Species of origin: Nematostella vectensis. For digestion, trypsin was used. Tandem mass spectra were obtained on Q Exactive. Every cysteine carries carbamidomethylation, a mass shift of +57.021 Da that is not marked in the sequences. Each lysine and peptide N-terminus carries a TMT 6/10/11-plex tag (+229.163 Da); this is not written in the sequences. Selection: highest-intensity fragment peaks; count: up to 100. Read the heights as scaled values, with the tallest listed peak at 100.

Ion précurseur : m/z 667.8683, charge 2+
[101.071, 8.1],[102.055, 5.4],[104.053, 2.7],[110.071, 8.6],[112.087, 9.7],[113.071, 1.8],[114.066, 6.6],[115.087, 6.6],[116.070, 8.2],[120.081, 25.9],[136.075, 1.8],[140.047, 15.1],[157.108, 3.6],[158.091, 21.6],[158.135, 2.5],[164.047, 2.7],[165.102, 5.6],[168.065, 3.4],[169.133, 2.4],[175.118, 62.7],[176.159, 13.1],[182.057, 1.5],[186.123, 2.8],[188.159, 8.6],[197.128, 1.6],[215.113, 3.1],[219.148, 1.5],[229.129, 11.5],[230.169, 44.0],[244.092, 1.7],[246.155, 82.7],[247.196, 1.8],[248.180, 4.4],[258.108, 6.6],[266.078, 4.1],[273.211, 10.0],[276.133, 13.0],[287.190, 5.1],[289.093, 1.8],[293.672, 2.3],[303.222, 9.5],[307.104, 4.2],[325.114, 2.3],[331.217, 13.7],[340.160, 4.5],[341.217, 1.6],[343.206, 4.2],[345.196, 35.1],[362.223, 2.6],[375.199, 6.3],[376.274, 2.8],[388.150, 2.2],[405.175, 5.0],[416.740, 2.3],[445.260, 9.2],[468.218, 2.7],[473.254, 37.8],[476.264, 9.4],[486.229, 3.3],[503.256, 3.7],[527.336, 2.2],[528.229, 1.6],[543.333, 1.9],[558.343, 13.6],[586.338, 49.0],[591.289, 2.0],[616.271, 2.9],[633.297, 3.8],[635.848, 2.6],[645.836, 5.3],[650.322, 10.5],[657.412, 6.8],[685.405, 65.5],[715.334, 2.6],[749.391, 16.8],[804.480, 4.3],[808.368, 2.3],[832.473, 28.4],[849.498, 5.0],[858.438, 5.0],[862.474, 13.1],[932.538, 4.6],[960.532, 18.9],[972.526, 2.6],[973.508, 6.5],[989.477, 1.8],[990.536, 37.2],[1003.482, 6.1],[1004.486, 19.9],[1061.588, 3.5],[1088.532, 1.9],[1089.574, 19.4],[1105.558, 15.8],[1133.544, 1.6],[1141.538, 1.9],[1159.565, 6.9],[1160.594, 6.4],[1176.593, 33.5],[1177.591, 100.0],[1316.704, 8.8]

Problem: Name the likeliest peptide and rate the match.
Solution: DQIVFQEAR
Assignment confidence: 99%

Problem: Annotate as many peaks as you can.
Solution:
y2	246.155
b4	685.405
y1	175.118
b3	586.338
whole tag	230.169
b2	473.254
y8	990.536
b1	345.196
b5	832.473
imm F	120.081
y1-NH3	158.091
b7	1089.574
b6	960.532
y6	749.391
a3	558.343
y7	862.474
int. FQ	276.133
y2-NH3	229.129
y5	650.322
imm R-NH3	112.087
a2	445.260
imm Q	101.071
a4	657.412
int. QE	258.108
y8-NH3	973.508
y3	375.199
imm E	102.055
int. FQE	405.175
a6	932.538
a5	804.480
y5-NH3	633.297
y4	503.256
y1-H2O	157.108
y4-NH3	486.229
y8-H2O	972.526
int. QIV	341.217